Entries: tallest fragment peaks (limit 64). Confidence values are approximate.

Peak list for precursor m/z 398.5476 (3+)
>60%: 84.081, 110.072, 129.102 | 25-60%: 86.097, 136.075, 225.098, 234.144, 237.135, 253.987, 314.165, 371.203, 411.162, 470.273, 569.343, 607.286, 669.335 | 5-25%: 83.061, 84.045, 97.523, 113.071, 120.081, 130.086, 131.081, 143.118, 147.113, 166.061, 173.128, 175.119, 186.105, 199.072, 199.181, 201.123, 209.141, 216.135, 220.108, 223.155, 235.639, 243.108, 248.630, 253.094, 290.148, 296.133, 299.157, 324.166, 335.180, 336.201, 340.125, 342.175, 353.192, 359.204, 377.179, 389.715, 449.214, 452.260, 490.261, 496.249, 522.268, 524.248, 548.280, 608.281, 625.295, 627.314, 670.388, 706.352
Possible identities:
#1 ASHDITVVHSK (prob. 50%)
#2 ASHDLTVVHSK (prob. 50%)
I/L variants: identical fragment masses.
Measured neutral mass: 1192.621 Da
Peaks accounted for (top candidate):
* 110.072 = imm(H)
* 84.081 = imm(K-NH3)
* 129.102 = y(1)-H2O
* 371.203 = y(3)
* 470.273 = y(4)
* 86.097 = imm(L/I)
* 225.098 = internal SH
* 411.162 = b(4)
* 237.135 = internal VH
* 234.144 = y(2)
* 607.286 = b(6)-H2O
* 569.343 = y(5)
* 201.123 = internal TV
* 625.295 = b(6)
* 147.113 = y(1)
* 353.192 = y(3)-H2O
* 253.094 = internal HD
* 173.128 = internal TV-CO
* 324.166 = internal VHS
* 296.133 = b(3)
* 524.248 = b(5)
* 130.086 = y(1)-NH3
* 186.105 = y(3)^2
* 235.639 = y(4)^2
* 706.352 = b(7)-H2O
* 670.388 = y(6)
* 340.125 = internal SHD
* 131.081 = a(2)
* 496.249 = a(5)
* 452.260 = y(4)-H2O
* 216.135 = y(2)-H2O
* 336.201 = internal VVH
* 209.141 = internal VH-CO

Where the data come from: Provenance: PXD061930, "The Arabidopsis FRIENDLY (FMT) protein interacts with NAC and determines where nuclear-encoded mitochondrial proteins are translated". Sample from Arabidopsis thaliana. Digest: trypsin. Instrument used: Q Exactive Plus.